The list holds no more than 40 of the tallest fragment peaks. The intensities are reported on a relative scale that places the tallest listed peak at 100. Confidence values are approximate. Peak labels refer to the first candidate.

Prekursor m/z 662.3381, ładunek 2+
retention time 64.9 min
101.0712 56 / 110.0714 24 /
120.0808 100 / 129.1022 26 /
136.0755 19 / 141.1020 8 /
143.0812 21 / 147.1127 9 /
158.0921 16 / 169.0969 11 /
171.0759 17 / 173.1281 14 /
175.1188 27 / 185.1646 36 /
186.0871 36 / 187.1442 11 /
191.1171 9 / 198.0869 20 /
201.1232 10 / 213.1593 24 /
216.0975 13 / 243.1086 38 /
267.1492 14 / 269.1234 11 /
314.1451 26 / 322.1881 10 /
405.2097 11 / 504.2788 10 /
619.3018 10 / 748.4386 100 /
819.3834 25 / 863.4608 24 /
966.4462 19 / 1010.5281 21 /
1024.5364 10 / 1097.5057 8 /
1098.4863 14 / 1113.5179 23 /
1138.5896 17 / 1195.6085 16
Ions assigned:
ion	m/z
a_1	101.0712
imm(F)	120.0808
imm(Y)	136.0755
a_2	158.0921
y_1	175.1188
int. LV-CO	185.1646
b_2	186.0871
int. LV	213.1593
b_3	243.1086
b_4	314.1451
y_6	748.4386
y_7	863.4608
y_8	1010.5281
y_10	1138.5896
y_11	1195.6085
Call: [Carbamidomethyl]-AGGAFDPYTLVR, 85%
Formula: C60H90N16O18
Calculated monoisotopic mass: 1322.6619 Da
Bond coverage: 7 of 11
Organism: Homo sapiens
Neutral mass: 1322.662 Da
Residues whose order the peaks leave open: P7-V11

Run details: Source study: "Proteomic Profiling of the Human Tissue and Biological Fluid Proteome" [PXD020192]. The sample was taken from Homo sapiens. The sample: material: frontal cortex; clinical group: normal. Protein digestion was performed with trypsin. The fragmentation method was HCD, and the measurements were made on Q Exactive HF.